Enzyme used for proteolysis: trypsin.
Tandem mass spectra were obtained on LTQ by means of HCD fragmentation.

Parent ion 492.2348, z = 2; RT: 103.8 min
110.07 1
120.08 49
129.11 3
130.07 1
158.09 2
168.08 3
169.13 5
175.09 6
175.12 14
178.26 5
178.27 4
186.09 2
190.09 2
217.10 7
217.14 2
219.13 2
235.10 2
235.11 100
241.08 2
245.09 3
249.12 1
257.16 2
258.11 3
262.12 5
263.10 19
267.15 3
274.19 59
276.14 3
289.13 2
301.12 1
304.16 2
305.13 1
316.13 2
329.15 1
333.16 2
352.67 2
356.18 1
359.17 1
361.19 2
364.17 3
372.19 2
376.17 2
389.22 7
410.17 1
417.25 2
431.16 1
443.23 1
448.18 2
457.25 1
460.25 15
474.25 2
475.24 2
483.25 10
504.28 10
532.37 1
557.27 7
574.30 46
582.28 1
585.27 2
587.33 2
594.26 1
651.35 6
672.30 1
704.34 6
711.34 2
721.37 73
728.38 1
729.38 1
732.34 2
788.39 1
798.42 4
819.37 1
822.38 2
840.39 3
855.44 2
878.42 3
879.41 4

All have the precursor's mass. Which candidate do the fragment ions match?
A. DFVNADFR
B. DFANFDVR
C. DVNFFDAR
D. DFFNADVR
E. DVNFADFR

Option D. Matched b and y fragment ions: 4 for A, 7 for B, 3 for C, 9 for D and 2 for E.

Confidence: almost certain
Peak labels: Imm-F 120.08; y1-NH3 158.09; y1 175.12; int. NA 186.09; a2 235.11; b2-H2O 245.09; y2-NH3 257.16; int. FN 262.12; b2 263.10; y2 274.19; int. NAD 301.12; int. FNA 333.16; y6-NH3(2+) 352.67; y6(2+) 361.19; y3-NH3 372.19; y3 389.22; b3 410.17; y4-NH3 443.23; int. FNAD 448.18; y4 460.25; y5-NH3 557.27; y5 574.30; y6-NH3 704.34; y6 721.37